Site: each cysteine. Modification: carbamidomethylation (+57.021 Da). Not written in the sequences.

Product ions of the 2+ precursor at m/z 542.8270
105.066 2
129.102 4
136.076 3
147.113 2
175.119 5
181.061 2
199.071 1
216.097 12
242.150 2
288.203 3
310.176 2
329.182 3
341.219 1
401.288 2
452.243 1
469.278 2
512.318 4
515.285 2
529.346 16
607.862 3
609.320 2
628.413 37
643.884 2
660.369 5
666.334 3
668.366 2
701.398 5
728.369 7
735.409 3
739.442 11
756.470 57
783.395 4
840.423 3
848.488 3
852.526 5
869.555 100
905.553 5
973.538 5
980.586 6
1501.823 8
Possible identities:
- SQLQVQIIR | 0.99
Elemental formula: C47H85N15O14 | Theoretical neutral mass: 1083.6400 Da | Precursor mass error: -0.5 ppm | Intensity explained: 78% | Backbone bonds with an ion: 7 of 8 | Precursor neutral mass: 1083.639 Da | Order taken from the database: S1-Q2
Peak assignments: 869.555: y7 | 756.470: y6 | 628.413: y5 | 529.346: y4 | 216.097: b2 | 739.442: y6-NH3 | 980.586: y8-NH3 | 852.526: y7-NH3 | 175.119: y1 | 512.318: y4-NH3 | 329.182: b3 | 288.203: y2 | 242.150: int QL | 469.278: int QLQV | 401.288: y3 | 199.071: b2-NH3 | 341.219: int LQV

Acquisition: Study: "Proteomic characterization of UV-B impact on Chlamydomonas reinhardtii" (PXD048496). The sample was sourced from Chlamydomonas reinhardtii. Sample details: material: cells, membrane-enriched pellet; treatment: UV-B; time: 16 h; medium: High Salt Medium. Proteins were subjected to digestion with trypsin. Acquisition was done on Q Exactive HF.